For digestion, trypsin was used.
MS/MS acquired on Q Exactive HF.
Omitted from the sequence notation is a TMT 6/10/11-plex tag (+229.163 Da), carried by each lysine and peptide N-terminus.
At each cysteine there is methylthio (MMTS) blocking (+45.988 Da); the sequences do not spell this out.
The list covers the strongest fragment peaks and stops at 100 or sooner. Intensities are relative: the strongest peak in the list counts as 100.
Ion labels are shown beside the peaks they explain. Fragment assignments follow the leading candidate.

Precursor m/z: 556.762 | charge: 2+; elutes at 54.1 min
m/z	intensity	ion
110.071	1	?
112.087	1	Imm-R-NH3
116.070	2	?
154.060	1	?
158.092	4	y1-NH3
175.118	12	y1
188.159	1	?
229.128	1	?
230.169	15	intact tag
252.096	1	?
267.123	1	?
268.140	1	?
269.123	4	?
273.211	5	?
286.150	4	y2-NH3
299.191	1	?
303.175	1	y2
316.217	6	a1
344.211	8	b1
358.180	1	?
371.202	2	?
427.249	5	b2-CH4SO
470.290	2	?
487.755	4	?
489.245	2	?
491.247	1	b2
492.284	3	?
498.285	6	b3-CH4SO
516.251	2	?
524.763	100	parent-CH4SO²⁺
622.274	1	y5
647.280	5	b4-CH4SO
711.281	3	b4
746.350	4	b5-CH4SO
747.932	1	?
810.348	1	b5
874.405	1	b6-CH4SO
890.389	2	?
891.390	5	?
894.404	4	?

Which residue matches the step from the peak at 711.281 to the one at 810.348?
The observed gap, 99.067, agrees with the residue mass of valine (V), 99.068.

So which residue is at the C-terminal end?
Arginine (R).

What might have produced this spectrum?
NM[+15.9949]ACVQR (very strong)

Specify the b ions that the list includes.
b1, b2, b4 and b5.

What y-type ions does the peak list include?
y1, y2 and y5.

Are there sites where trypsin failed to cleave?
No.